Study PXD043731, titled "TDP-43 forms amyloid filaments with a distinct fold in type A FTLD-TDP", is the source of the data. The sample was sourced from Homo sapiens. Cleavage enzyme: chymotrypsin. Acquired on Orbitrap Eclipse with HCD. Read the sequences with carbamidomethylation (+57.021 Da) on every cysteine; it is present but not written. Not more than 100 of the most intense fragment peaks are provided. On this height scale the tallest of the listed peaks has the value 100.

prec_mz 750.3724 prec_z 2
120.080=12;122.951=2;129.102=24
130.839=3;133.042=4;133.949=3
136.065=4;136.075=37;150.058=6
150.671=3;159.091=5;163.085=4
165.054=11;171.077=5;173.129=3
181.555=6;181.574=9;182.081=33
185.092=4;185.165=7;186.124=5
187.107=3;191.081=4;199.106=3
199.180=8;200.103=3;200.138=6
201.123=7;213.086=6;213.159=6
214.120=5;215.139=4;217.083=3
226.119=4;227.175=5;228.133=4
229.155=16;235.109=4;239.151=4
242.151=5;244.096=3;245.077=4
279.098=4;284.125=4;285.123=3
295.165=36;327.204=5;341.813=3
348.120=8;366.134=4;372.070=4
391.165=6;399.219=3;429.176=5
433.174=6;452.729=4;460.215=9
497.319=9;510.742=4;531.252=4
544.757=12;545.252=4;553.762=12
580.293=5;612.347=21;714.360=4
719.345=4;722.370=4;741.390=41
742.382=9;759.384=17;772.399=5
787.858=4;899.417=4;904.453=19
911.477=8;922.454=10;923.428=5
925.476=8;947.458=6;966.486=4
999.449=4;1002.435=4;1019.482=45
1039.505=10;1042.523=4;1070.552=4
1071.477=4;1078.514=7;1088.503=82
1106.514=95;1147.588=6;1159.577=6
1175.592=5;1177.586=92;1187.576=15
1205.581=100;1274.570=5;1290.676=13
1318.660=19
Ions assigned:
182.081	y1
295.165	y2
497.319	b4
612.347	b5
741.390	b6
904.453	b7
452.729	b7²⁺
1019.482	b8
1106.514	b9
553.762	b9²⁺
1205.581	b10
1318.660	b11
239.151	b2-NH3
1088.503	b9-H2O
544.757	b9-H2O²⁺
545.252	b9-NH3²⁺
1187.576	b10-H2O
1078.514	a9
1177.586	a10
1290.676	a11
185.165	internal-VL-CO
187.107	internal-SV
213.159	internal-VL
217.083	internal-DE-CO
242.151	internal-LQ
245.077	internal-DE
279.098	internal-YD
136.075	immonium Y
Best hit: VRLQDEYDSVLY
Confidence: 0.99
Also possible: nothing close
Theoretical neutral mass: 1498.7304 Da; Backbone bonds with an ion: 8 of 11; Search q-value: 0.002; Protein's organism: Homo sapiens; Residues the ladder does not order: V1-Q4